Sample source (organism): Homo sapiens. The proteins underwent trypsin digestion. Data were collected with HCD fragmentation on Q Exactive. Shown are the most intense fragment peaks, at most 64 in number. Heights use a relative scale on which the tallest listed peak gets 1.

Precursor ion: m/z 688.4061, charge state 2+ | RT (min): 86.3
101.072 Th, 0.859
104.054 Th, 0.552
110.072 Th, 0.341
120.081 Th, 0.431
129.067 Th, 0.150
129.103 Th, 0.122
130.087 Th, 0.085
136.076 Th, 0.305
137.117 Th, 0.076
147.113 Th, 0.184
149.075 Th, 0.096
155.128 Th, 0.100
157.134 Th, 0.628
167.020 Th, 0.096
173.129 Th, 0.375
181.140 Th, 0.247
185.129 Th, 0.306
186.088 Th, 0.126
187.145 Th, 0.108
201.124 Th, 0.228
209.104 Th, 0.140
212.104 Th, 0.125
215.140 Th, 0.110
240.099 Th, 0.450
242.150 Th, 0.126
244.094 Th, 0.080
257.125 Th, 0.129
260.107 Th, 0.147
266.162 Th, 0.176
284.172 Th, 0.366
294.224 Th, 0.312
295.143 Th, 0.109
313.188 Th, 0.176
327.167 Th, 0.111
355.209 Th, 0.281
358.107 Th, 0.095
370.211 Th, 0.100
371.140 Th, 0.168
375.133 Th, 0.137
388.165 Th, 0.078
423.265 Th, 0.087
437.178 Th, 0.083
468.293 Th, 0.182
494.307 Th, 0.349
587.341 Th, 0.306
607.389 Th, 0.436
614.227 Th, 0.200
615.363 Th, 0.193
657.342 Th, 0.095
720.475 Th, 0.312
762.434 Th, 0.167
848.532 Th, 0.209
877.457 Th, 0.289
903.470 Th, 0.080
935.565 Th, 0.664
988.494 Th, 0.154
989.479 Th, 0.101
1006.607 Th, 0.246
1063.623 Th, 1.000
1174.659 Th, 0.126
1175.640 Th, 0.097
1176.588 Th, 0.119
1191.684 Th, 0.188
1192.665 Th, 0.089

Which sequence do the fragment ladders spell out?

Neutral mass 1374.798 Da (precursor m/z 688.4061, 2+).

y ions read from the C-terminal end; the starting point is water plus a proton (19.018):
y1 181.140: +162.122 = R(+6.02)
y2 294.224: +113.084 = L/I
y3 423.265: +129.041 = E
y4 494.307: +71.042 = A
y5 607.389: +113.082 = L/I
y6 720.475: +113.086 = L/I
y7 848.532: +128.057 = Q
y8 935.565: +87.033 = S
y9 1006.607: +71.042 = A
y10 1063.623: +57.016 = G
y11 1191.684: +128.061 = Q
How far from the last y ion to MH+? 184.12 = possibly A + L/I

b series from the N-terminal end, starting value H+ (1.007):
b2 185.129: +184.122 = possibly A + L/I
b3 313.188: +128.059 = Q
b4 370.211: +57.023 = G

Partial sequence: {184.122}QGASQLLAELR[Label:13C(6)]. L stands for leucine or isoleucine, which have the same mass.

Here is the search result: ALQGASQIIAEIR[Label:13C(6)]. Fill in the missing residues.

Gap 184.122 -> AL (184.121)
The peptide's calculated mass is 1374.793 Da.

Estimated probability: 0.99
Explained peaks: 101.07 -> imm(Q), 129.07 -> internal-GA, 157.13 -> a2+, 181.14 -> y1+, 185.13 -> b2+, 186.09 -> internal-QG, 242.15 -> internal-LQ, 257.13 -> internal-QGA, 294.22 -> y2+, 313.19 -> b3+, 370.21 -> b4+, 423.27 -> y3+, 494.31 -> y4+, 587.34 -> y11-H2O++, 607.39 -> y5+, 720.48 -> y6+, 848.53 -> y7+, 935.57 -> y8+, 1006.61 -> y9+, 1063.62 -> y10+, 1174.66 -> y11-NH3+, 1191.68 -> y11+